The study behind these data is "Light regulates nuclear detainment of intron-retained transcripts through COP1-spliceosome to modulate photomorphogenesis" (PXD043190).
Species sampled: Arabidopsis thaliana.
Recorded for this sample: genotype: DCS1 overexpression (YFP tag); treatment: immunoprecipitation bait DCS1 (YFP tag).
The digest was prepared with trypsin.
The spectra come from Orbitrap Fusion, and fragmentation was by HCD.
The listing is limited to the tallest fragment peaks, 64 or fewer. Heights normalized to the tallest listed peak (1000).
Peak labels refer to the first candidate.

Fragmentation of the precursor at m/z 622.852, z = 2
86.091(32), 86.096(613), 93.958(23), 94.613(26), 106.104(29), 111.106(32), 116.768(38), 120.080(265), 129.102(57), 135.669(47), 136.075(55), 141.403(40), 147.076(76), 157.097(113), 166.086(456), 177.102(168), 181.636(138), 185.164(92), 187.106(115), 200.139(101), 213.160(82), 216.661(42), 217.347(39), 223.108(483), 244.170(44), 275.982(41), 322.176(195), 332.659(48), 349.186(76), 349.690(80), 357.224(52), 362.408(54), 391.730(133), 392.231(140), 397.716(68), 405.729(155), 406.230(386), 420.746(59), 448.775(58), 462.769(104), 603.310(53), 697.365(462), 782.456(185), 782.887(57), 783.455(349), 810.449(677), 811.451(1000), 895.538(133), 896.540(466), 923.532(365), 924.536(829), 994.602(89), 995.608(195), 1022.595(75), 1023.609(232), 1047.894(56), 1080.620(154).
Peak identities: y1 +F = 166.09 | y2 +G = 223.11 | y3 +V = 322.18 | b3 +TRV = 357.22 | b6 +PEN = 697.37 | b6++ = 349.19 | b7 +I = 810.45 | b7++ = 405.73 | b8 +I = 923.53 | b9 +V = 1022.60 | a7 = 782.46 | a8 = 895.54 | a9 = 994.60 | immonium L/I = 86.10 | immonium F = 120.08
Putative peptide: TRVPENIIVGF - 99%
PTMs: none
Monoisotopic mass: 1243.6925 Da
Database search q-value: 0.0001
Observed mass: 1243.689 Da
Termini: one end was not made by the enzyme
Stretches of unproven order: T1-V3, P4-N6